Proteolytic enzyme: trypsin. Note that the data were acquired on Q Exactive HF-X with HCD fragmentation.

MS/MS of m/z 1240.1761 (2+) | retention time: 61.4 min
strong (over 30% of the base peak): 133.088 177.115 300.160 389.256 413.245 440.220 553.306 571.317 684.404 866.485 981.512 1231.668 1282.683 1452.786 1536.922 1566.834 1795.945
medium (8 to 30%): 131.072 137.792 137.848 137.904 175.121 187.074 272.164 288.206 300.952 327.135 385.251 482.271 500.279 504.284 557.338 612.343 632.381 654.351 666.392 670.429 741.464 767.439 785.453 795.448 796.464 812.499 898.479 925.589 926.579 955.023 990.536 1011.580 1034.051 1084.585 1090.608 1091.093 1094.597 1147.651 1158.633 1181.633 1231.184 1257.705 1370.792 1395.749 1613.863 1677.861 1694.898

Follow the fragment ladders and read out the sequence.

Precursor at m/z 1240.1761 and 2+, hence neutral mass 2478.338 Da.

From the C-terminus, the y series, with water plus one proton (19.018) as its origin:
y1 175.121: +156.103 = R
y2 288.206: +113.085 = L/I
y3 389.256: +101.050 = T
y4 504.284: +115.028 = D
y5 632.381: +128.097 = K
y6 795.448: +163.067 = Y
y7 866.485: +71.037 = A
y8 981.512: +115.027 = D
y9 1094.597: +113.085 = L/I
y10 1181.633: +87.036 = S
y11 1282.683: +101.050 = T
y13 1452.786: +170.103 = a gap that fits A + V, or G + L/I (order open)
y14 1566.834: +114.048 = N
y15 1694.898: +128.064 = Q
y16 1795.945: +101.047 = T
Beyond the last y ion, up to the whole peptide (MH+): 683.40 = a gap, left open

Here is the b series, read from the N-terminus and starting from a proton (1.007):
b ion 187.074: +186.067 = a gap that fits W, or A + D, or E + G (order open)
b ion 300.160: +113.086 = L/I
b ion 413.245: +113.085 = L/I
b ion 500.279: +87.034 = S
b ion 571.317: +71.038 = A
b ion 684.404: +113.087 = L/I
b ion 785.453: +101.049 = T
b ion 1084.585: +299.132 = a gap, left open
b ion 1613.863: +529.278 = a gap, left open

Joining the ladders at b 1084.585 and y 1452.786: 57.02 = G
Joining the ladders at b 1084.585 and y 1282.683: 113.08 = L/I

These steps get as far as {186.067}LLSALTQNGLTSLDAYKDTLR, leaving the gaps open. L stands for leucine or isoleucine, which have the same mass.

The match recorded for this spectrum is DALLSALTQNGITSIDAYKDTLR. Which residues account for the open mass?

- DA: calculated 186.064, observed 186.067
Its calculated mass is 2478.297 Da, and the precursor gives 2478.338.

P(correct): 99%
Assignments: y1 (175.12), b2 (187.07), a3 (272.16), y2 (288.21), b3 (300.16), a4 (385.25), y3 (389.26), b4 (413.25), b5-H2O (482.27), b5 (500.28), y4 (504.28), b6-H2O (553.31), b6 (571.32), y5 (632.38), b7-H2O (666.39), b7 (684.40), b8-H2O (767.44), b8 (785.45), y6 (795.45), y7 (866.49), y16^2 (898.48), y17^2 (955.02), y8 (981.51), y18^2 (990.54), y19^2 (1034.05), b11 (1084.59), y9 (1094.60), y10 (1181.63), p-NH3^2 (1231.67), y11 (1282.68), y13 (1452.79), y14 (1566.83), b16 (1613.86), y15-NH3 (1677.86), y15 (1694.90), y16 (1795.95)